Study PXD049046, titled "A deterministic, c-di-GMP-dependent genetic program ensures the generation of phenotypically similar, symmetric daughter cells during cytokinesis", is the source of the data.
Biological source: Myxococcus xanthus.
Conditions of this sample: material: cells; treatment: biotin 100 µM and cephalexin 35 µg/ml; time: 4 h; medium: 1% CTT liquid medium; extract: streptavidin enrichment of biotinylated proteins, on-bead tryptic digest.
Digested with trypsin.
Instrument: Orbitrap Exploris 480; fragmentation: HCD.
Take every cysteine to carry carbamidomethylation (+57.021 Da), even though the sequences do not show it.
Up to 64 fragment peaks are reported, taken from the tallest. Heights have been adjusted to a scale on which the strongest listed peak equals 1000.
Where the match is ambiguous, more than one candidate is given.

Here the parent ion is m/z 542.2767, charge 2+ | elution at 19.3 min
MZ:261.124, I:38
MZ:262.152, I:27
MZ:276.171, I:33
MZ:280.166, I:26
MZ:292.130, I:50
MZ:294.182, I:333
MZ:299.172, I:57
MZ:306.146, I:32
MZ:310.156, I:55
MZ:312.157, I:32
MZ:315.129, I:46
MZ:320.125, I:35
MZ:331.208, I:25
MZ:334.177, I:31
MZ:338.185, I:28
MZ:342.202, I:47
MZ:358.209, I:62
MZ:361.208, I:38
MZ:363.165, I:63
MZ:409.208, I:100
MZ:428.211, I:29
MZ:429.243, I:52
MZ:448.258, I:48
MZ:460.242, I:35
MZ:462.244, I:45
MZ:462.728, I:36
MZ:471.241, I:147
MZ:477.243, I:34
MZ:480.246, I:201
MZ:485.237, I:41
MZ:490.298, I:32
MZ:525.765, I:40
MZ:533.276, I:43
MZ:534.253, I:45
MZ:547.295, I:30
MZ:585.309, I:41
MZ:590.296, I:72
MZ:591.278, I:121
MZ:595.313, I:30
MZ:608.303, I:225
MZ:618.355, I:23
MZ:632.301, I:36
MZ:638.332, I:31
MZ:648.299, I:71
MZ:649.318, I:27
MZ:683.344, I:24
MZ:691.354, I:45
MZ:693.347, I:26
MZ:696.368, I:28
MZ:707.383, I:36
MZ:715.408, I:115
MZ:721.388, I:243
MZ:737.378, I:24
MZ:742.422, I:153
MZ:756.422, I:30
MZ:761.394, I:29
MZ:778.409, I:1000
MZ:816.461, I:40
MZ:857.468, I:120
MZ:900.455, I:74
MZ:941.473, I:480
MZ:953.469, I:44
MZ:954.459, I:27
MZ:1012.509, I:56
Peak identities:
y2 +FK 294.182
y3 +D 409.208
y4 +A 480.246
y5 +Q 608.303
y6 +L 721.388
y7 +G 778.409
y8 +Y 941.473
y8++ 471.241
y9 +A 1012.509
b3 +AAY 306.146
b4 +G 363.165
y2-H2O 276.171
y5-H2O 590.296
y5-NH3 591.278
y8-NH3++ 462.728
prec-H2O++ 533.276
int(AYG) 292.130
int(GLQ) 299.172
int(QAD) 315.129
int(YGL) 334.177
int(LQAD) 428.211
Possible peptides:
1) AAYGLQADFK, very high, 99%
Mods: none
Formula: C50H74N12O15
Calculated monoisotopic mass: 1082.5397 Da
Intensity explained: 64%
Neutral mass: 1082.539 Da